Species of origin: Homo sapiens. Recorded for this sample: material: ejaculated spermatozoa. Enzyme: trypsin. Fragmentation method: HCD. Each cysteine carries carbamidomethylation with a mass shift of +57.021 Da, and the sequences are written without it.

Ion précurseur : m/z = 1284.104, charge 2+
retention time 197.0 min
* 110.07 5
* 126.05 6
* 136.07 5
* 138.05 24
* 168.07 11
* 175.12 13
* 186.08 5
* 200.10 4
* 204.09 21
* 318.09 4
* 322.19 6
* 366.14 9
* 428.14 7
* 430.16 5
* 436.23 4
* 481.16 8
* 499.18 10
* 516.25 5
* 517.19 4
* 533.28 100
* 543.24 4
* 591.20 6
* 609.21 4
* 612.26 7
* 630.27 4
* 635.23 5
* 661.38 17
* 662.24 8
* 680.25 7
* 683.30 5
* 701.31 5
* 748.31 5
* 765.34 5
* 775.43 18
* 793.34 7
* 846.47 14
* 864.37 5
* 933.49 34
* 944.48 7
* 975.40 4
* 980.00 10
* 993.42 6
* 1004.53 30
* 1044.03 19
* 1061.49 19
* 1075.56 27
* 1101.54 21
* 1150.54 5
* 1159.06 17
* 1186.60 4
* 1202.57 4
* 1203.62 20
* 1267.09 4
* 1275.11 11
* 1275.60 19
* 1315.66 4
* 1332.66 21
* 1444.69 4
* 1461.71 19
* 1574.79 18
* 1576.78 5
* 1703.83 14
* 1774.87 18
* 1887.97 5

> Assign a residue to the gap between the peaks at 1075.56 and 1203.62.
It works out to 128.06, which fits glutamine (Q) (residue mass 128.06).

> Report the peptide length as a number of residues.
Residue count: 24.

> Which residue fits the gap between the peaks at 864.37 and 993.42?
The distance between the peaks is 129.05, which fits the residue mass of glutamate (E), 129.04.

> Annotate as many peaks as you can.
175.12 y1 +R | 322.19 y2 +F | 436.23 y3 +N | 533.28 y4 +P | 661.38 y5 +K | 933.49 y8 +SAN | 1004.53 y9 +A | 1075.56 y10 +A | 1203.62 y11 +Q | 1332.66 y12 +E | 1461.71 y13 +E | 1574.79 y14 +L | 1703.83 y15 +E | 1774.87 y16 +A | 1887.97 y17 +L | 944.48 y17++ | 980.00 y18++ +A | 1044.03 y20++ +GA | 1101.54 y21++ +D | 1159.06 y22++ +N(+0.98) | 1202.57 y23++ +S | 481.16 b4 | 609.21 b6 +GA | 680.25 b7 +A | 793.34 b8 +L | 864.37 b9 +A | 993.42 b10 +E | 516.25 y4-NH3 | 1186.60 y11-NH3 | 1150.54 y22-NH3++ | 591.20 b6-H2O | 662.24 b7-H2O | 975.40 b10-H2O | 765.34 a8 | 1275.11 prec-H2O++ | 1275.60 prec-NH3++ | 200.10 int(QA) | 318.09 int(SN(+0.98)D) | 136.07 immonium Y

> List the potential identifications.
YSN(+0.98)DGAALAELEEQAASANKPNFR
Probability: 99%

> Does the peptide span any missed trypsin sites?
No site was missed.

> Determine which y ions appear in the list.
y1, y2, y3, y4, y5, y8, y9, y10, y11, y12, y13, y14, y15, y16, y17, y18, y20, y21, y22 and y23.

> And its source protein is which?
A-kinase anchor protein 4 (AKAP4, Q5JQC9), residues 714 to 737.